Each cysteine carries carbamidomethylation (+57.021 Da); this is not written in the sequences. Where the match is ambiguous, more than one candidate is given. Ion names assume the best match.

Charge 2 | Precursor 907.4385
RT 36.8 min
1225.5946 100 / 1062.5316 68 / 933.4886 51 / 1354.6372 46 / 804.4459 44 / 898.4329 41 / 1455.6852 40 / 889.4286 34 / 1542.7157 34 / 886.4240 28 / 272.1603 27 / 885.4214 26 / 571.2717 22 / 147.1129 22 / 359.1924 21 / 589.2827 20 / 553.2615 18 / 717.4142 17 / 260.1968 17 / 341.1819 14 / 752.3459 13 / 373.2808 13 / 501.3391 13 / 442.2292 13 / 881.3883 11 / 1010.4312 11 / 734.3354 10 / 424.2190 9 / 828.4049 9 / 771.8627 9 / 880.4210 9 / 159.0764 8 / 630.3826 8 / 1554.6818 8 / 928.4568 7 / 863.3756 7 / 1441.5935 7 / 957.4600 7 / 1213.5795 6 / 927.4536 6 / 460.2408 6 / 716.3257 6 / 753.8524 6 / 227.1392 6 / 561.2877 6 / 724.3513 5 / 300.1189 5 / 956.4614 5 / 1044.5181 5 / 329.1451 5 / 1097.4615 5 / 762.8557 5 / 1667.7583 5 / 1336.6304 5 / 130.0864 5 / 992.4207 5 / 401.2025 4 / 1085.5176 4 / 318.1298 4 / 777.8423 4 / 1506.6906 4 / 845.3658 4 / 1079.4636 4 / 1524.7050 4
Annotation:
m/z 130.09: y1-NH3
m/z 147.11: y1
m/z 159.08: b2
m/z 260.20: y2
m/z 272.16: b3
m/z 300.12: int STE-H2O
m/z 318.13: int STE
m/z 341.18: b4-H2O
m/z 359.19: b4
m/z 373.28: y3
m/z 442.23: b5-H2O
m/z 460.24: b5
m/z 501.34: y4
m/z 561.29: a6
m/z 571.27: b6-H2O
m/z 589.28: b6
m/z 630.38: y5
m/z 717.41: y6
m/z 724.35: a7
m/z 734.34: b7-H2O
m/z 752.35: b7
m/z 762.86: y13-H2O^2
m/z 771.86: y13^2
m/z 804.45: y7
m/z 828.40: y14^2
m/z 863.38: b8-H2O
m/z 881.39: b8
m/z 898.43: precursor-H2O^2
m/z 933.49: y8
m/z 992.42: b9-H2O
m/z 1010.43: b9
m/z 1044.52: y9-H2O
m/z 1062.53: y9
m/z 1097.46: b10
m/z 1225.59: y10
m/z 1336.63: y11-H2O
m/z 1354.64: y11
m/z 1441.59: b13
m/z 1455.69: y12
m/z 1524.71: y13-H2O
m/z 1542.72: y13
m/z 1554.68: b14
m/z 1667.76: b15
Suggested sequence: TGLSTEYEESSEQLIK (prob. 0.99)
Mods: none
Elemental formula: C77H124N18O32
Matched intensity: 79%
Precursor neutral mass: 1812.862 Da

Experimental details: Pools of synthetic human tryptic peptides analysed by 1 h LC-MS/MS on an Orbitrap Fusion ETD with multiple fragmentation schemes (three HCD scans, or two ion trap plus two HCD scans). Recorded for this sample: run type: standard. Spectra were acquired by HCD fragmentation. Material: synthetic peptides.